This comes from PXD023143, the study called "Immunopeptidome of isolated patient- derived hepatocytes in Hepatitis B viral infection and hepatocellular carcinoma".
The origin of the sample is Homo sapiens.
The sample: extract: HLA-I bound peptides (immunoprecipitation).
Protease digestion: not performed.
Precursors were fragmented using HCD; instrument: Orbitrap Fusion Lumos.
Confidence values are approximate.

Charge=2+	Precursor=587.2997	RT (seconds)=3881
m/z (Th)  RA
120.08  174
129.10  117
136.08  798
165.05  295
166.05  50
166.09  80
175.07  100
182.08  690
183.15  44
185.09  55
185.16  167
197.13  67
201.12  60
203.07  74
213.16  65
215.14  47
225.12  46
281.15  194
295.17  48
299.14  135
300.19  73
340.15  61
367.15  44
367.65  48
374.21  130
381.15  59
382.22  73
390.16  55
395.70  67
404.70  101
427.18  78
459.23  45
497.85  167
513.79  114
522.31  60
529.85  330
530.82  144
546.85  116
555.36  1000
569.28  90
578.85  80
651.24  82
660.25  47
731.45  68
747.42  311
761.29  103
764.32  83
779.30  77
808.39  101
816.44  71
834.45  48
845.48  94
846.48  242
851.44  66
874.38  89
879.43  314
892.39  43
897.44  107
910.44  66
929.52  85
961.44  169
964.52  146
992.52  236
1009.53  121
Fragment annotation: 182.08 (y1 +Y), 295.17 (y2 +L), 522.31 (y4 +RA), 747.42 (y6 +PQ), 374.21 (y6++), 834.45 (y7 +S), 225.12 (b2 +(pyro)-QL), 340.15 (b3 +D), 427.18 (b4 +S), 808.39 (b7 +PQR), 404.70 (b7++), 879.43 (b8 +A), 992.52 (b9 +L), 816.44 (y7-H2O), 395.70 (b7-H2O++), 197.13 (a2), 851.44 (a8), 964.52 (a9), 382.22 (int PQR), 136.08 (immonium Y)
Top hit: (pyro)-QLDSPQRALY
Posterior probability: 0.99
Formula: C52H80N14O17; Calculated monoisotopic mass: 1172.5826 Da; Precursor error: +1.9 ppm; Share of listed intensity explained: 39%; Bonds covered: 7 of 9; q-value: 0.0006; Protein match: Zinc finger protein 74 (ZNF74, Q16587); Taxon: Homo sapiens